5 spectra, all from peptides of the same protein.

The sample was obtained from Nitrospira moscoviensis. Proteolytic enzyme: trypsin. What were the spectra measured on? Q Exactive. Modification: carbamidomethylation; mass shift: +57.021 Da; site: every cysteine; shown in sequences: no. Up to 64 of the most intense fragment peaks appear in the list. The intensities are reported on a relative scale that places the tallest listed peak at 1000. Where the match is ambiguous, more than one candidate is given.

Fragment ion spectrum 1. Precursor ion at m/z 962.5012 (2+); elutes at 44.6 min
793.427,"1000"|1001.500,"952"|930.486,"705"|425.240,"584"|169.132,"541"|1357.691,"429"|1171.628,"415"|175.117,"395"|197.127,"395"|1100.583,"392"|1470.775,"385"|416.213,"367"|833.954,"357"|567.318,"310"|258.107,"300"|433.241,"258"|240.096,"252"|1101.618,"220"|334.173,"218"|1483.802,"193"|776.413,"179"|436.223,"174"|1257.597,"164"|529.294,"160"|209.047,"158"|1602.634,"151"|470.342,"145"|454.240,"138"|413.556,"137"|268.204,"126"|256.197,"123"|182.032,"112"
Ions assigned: 175.117 [y1 +R] | 793.427 [y7] | 930.486 [y8 +H] | 1100.583 [y10 +VA] | 1171.628 [y11 +A] | 833.954 [y16++] | 258.107 [b2 +EQ] | 567.318 [b5 +PVL] | 1357.691 [b13] | 1470.775 [b14 +L] | 776.413 [y7-NH3] | 240.096 [b2-H2O] | 436.223 [b4-H2O] | 169.132 [int(PV-CO)] | 197.127 [int(PV)] | 425.240 [int(PVLD)]
Matches:
1) EQPVLDAAVAHPELAAHR (very high, 99%)

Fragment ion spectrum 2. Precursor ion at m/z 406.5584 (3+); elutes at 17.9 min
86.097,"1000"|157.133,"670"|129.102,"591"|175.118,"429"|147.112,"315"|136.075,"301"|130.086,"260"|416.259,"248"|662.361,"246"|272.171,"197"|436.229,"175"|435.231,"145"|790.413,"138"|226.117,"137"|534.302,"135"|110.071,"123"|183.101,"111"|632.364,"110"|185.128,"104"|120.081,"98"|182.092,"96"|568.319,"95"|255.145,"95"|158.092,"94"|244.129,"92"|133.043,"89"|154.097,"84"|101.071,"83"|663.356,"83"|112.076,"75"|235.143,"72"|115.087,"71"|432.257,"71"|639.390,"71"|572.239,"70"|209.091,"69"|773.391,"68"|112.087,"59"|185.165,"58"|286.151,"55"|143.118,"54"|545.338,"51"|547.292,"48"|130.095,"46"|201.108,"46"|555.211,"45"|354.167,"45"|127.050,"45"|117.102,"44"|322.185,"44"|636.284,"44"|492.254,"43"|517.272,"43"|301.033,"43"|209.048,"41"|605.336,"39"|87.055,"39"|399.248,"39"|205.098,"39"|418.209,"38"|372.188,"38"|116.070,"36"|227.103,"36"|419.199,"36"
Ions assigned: 175.118 [y1 +R] | 272.171 [y2 +P] | 435.231 [y3 +Y] | 534.302 [y4 +V] | 605.336 [y5 +A] | 662.361 [y6 +G] | 790.413 [y7 +Q] | 517.272 [y9++ +DK] | 185.128 [b2 +AI] | 158.092 [y1-NH3] | 255.145 [y2-NH3] | 418.209 [y3-NH3] | 773.391 [y7-NH3] | 157.133 [a2] | 244.129 [int(DK)] | 372.188 [int(DKQ)] | 86.097 [L/I immonium] | 101.071 [Q immonium] | 112.087 [R-NH3 immonium] | 136.075 [Y immonium]
Matches:
1) AIDKQGAVYPR (very high, 99%)

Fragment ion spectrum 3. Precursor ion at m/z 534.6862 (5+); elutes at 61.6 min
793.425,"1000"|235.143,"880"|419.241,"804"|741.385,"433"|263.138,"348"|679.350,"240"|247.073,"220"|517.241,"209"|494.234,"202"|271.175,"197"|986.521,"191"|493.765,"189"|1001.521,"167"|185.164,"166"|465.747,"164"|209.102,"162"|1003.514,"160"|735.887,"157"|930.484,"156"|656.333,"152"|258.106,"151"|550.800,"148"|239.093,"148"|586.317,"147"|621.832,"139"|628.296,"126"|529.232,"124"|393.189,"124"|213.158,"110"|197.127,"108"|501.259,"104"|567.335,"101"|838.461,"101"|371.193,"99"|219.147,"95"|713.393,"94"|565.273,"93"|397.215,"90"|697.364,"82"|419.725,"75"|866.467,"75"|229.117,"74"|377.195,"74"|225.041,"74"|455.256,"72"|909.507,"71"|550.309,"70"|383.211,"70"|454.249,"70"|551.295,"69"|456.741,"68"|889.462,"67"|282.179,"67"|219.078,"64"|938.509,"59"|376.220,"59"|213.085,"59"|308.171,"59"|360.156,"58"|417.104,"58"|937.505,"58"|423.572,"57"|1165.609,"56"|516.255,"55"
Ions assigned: 383.211 [y3 +AHR] | 454.249 [y4 +A] | 567.335 [y5 +L] | 793.425 [y7 +PE] | 397.215 [y7++] | 930.484 [y8 +H] | 465.747 [y8++] | 1001.521 [y9 +A] | 501.259 [y9++] | 550.800 [y10++ +V] | 586.317 [y11++ +A] | 621.832 [y12++ +A] | 679.350 [y13++ +D] | 735.887 [y14++ +L] | 263.138 [b2 +YV] | 376.220 [b3 +L] | 1003.514 [b8] | 550.309 [y5-NH3] | 456.741 [y8-H2O++] | 889.462 [y17-NH3++] | 741.385 [b13-NH3++] | 235.143 [a2] | 185.164 [int(VL-CO)] | 197.127 [int(PV)] | 209.102 [int(AH)] | 213.158 [int(VL)] | 229.117 [int(LD)] | 258.106 [int(EQ)] | 308.171 [int(VAH)] | 371.193 [int(LDAA)] | 529.232 [int(DREQ)]
Matches:
1) YVLVDREQPVLDAAVAHPELAAHR (very high, 99%)

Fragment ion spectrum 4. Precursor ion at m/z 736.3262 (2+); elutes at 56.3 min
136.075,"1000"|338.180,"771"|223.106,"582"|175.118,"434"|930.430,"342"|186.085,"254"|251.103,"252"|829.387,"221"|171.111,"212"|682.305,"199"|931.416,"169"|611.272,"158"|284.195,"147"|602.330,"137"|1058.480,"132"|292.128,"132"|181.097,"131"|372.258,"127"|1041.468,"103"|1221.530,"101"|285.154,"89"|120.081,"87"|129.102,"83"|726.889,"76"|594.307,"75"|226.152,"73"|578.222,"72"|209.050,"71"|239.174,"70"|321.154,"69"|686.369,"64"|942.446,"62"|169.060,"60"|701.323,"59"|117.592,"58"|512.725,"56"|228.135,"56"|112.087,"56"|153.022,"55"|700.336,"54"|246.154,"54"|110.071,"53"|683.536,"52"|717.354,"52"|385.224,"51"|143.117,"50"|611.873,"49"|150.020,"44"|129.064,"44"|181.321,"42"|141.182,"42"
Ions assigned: 175.118 [y1 +R] | 338.180 [y2 +Y] | 611.272 [y5 +SAD] | 682.305 [y6 +A] | 829.387 [y7 +F] | 930.430 [y8 +T] | 1058.480 [y9 +Q] | 1221.530 [y10 +Y] | 251.103 [b2 +SY] | 321.154 [y2-NH3] | 1041.468 [y9-NH3] | 223.106 [a2] | 292.128 [int(YQ)] | 112.087 [R-NH3 immonium] | 120.081 [F immonium] | 136.075 [Y immonium]
Matches:
1) SYYQTFASADYR (very high, 99%)

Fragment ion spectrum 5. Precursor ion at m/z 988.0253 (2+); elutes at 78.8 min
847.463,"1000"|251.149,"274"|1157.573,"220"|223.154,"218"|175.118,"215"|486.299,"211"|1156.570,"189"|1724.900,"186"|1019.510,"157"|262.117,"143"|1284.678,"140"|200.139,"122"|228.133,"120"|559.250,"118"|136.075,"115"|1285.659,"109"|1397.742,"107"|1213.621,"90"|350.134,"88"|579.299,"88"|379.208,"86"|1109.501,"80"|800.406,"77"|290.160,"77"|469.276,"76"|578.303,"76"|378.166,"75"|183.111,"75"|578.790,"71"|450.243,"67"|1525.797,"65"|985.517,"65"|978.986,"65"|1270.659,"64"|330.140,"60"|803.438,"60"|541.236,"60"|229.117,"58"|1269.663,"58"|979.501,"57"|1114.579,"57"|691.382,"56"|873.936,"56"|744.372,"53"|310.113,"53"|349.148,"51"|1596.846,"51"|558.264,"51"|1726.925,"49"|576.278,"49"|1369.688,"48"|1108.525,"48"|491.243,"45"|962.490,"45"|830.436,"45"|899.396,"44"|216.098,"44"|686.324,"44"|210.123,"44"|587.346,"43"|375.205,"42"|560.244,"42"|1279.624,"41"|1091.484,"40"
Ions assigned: 175.118 [y1 +R] | 744.372 [y6] | 985.517 [y8 +LQ] | 1114.579 [y9 +E] | 1213.621 [y10 +V] | 1284.678 [y11 +A] | 1397.742 [y12 +I] | 1525.797 [y13 +Q] | 1596.846 [y14 +A] | 1724.900 [y16 +GA] | 251.149 [b2 +HL] | 379.208 [b4 +GA] | 450.243 [b5 +A] | 578.303 [b6 +Q] | 691.382 [b7 +I] | 290.160 [b3-H2O] | 223.154 [a2] | 979.501 [prec-NH3++]
Matches:
1) HLGAAQIAVELQHEFVGR (very high, 99%)

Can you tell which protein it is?
Uncharacterized protein (NITMOv2_4428, A0A0K2GIL4).

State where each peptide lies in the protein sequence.
SYYQTFASADYR (39-50), AIDKQGAVYPR (114-124), YVLVDREQPVLDAAVAHPELAAHR (127-150), EQPVLDAAVAHPELAAHR (133-150), HLGAAQIAVELQHEFVGR (340-357).

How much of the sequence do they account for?
The sequence coverage is 65 of 486 residues, equal to 13%.